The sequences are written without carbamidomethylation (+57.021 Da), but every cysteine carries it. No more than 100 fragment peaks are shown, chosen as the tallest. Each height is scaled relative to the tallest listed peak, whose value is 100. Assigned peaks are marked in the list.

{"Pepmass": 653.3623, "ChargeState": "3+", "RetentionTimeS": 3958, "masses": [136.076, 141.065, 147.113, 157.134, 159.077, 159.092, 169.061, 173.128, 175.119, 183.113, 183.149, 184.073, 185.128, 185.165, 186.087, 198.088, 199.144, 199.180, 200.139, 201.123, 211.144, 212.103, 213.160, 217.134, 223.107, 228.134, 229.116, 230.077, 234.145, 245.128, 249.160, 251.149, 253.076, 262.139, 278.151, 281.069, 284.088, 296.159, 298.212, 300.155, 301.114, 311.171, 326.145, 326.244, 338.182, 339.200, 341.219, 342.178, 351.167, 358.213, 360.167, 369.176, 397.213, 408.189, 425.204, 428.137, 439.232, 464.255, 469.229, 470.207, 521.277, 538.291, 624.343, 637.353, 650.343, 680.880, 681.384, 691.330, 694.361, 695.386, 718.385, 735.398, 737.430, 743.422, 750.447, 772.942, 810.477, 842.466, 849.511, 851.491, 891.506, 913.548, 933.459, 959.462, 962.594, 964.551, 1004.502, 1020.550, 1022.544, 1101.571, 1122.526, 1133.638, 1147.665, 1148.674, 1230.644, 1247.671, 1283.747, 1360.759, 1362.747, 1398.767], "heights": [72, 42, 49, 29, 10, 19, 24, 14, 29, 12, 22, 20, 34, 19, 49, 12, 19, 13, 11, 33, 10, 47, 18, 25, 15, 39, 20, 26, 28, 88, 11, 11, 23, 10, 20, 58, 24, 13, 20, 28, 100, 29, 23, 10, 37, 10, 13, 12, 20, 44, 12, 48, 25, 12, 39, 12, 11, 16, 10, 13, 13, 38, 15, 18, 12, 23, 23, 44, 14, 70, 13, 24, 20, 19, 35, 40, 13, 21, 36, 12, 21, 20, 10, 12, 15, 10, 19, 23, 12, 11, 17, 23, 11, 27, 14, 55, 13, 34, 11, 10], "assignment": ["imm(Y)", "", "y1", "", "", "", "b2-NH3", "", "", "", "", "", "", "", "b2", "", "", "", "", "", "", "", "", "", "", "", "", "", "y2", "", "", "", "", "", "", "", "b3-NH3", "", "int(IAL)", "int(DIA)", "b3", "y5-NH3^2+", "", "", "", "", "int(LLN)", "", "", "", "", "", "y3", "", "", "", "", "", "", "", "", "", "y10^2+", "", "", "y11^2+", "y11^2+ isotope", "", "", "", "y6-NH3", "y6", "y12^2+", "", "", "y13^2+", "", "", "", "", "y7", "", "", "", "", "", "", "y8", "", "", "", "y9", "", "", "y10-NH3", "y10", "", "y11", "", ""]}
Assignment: ANDIALLNLERPLQYSK
ID confidence: high
Modified residues: none
Calculated monoisotopic mass: 1957.0633 Da

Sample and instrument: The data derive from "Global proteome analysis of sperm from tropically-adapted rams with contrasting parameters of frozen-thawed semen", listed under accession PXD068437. Biological source: Ovis aries. For digestion, trypsin was used. Measured on Q Exactive Plus.